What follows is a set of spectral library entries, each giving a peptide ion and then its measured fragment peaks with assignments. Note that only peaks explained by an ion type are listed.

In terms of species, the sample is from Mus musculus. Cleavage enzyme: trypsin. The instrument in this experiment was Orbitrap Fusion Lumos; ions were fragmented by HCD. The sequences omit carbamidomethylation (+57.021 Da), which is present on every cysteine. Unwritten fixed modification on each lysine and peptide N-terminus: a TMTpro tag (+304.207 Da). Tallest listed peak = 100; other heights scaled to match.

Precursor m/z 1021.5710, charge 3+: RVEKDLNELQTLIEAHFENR
    [110.071, 14] (immonium H)
    [175.119, 31] (y1)
    [289.162, 69] (y2)
    [610.374, 22] (b5-NH3²⁺)
    [618.881, 88] (b5²⁺)
    [702.330, 28] (y5)
    [732.448, 42] (b7²⁺)
    [773.370, 67] (y6)
    [796.968, 100] (b8²⁺)
    [853.509, 48] (b9²⁺)
    [902.411, 46] (y7)
    [917.536, 49] (b10²⁺)
    [959.053, 27] (b11-H2O²⁺)
    [968.063, 43] (b11²⁺)
    [1015.499, 44] (y8)
    [1015.895, 71] (parent-NH3³⁺)
    [1081.151, 22] (b13²⁺)
    [1128.575, 28] (y9)
    [1145.659, 31] (b14²⁺)
    [1181.198, 24] (b15²⁺)
    [1229.625, 56] (y10)
    [1357.690, 31] (y11)
    [1452.781, 61] (y12-H2O)
    [1826.916, 26] (y15)
Certainty: secure

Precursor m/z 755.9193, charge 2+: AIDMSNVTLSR
    [175.119, 32] (y1)
    [305.215, 51] (intact tag)
    [348.257, 10] (a1)
    [376.252, 27] (b1)
    [489.339, 9] (b2)
    [604.364, 35] (b3)
    [735.403, 21] (b4)
    [746.907, 10] (parent-H2O²⁺)
    [822.429, 10] (b5)
    [907.468, 100] (y8)
    [936.479, 27] (b6)
    [1022.496, 20] (y9)
    [1035.550, 12] (b7)
    [1135.578, 23] (y10)
Certainty: secure

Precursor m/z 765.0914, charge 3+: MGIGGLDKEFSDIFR
    [120.081, 38] (immonium F)
    [175.119, 60] (y1)
    [305.161, 14] (y2-NH3)
    [305.214, 59] (intact tag)
    [322.188, 15] (y2)
    [408.261, 15] (a1)
    [435.272, 100] (y3)
    [436.255, 34] (b1)
    [493.277, 29] (b2)
    [637.330, 14] (y5)
    [661.421, 27] (int LDK)
    [663.382, 13] (b4)
    [673.377, 41] (y8²⁺)
    [720.402, 19] (b5)
    [755.433, 18] (b9²⁺)
    [784.400, 30] (y6)
    [844.451, 14] (y12²⁺)
    [844.955, 19] (y12²⁺ isotope)
    [929.508, 16] (y14²⁺)
    [930.003, 64] (b12²⁺)
    [948.515, 36] (b7)
Certainty: secure

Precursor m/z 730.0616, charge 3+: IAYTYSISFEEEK
    [120.081, 29] (immonium F)
    [136.076, 47] (immonium Y)
    [201.123, 11] (int SI)
    [207.113, 19] (int AY-CO)
    [235.108, 9] (int AY)
    [277.119, 7] (int FE)
    [305.215, 32] (intact tag)
    [418.300, 18] (b1)
    [451.321, 100] (y1)
    [489.336, 26] (b2)
    [562.352, 13] (y2-H2O)
    [580.362, 46] (y2)
    [624.405, 7] (a3)
    [652.401, 43] (b3)
    [691.394, 7] (y3-H2O)
    [709.408, 32] (y3)
    [735.440, 24] (b4-H2O)
    [753.447, 54] (b4)
    [820.435, 8] (y4-H2O)
    [838.445, 26] (y4)
    [898.499, 8] (b5-H2O)
    [916.511, 31] (b5)
    [1003.543, 27] (b6)
    [1072.546, 19] (y6)
    [1098.619, 9] (b7-H2O)
    [1185.647, 15] (y7)
    [1203.657, 8] (b8)
Certainty: secure